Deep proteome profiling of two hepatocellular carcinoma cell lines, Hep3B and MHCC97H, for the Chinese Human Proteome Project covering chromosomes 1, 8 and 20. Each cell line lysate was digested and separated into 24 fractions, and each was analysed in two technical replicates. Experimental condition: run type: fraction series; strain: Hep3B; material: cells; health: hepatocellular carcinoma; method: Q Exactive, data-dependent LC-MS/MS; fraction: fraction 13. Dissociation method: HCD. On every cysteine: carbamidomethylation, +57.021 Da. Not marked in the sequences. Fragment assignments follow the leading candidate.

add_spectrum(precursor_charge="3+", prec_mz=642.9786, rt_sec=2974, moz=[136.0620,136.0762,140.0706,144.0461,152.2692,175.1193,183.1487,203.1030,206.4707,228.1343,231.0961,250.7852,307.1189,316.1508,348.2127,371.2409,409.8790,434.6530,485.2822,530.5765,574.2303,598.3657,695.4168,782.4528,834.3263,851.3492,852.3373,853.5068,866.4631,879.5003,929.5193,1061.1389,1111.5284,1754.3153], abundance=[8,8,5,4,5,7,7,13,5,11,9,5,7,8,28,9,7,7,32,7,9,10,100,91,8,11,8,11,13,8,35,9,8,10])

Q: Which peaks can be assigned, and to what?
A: 175.1193 = y1, 371.2409 = y3, 485.2822 = y4, 598.3657 = y5, 695.4168 = y6, 348.2127 = y6 2+, 782.4528 = y7, 929.5193 = y8, 231.0961 = b2, 574.2303 = b5, 851.3492 = b7, 834.3263 = b7-NH3, 203.1030 = a2, 228.1343 = internal LN, 136.0762 = immonium Y

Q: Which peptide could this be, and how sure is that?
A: TEN[Deamidated]DIYNFFSPLNPVR (0.90); TENDIYN[Deamidated]FFSPLNPVR (0.10)

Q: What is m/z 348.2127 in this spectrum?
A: The m/z 348.2127 peak is y6 2+, meaning the last 6 residues (PLNPVR), charge 2+.

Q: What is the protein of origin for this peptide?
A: Heterogeneous nuclear ribonucleoprotein H (HNRNPH1, P31943), residues 301 to 316 (not unique: other genes encoding it, 1).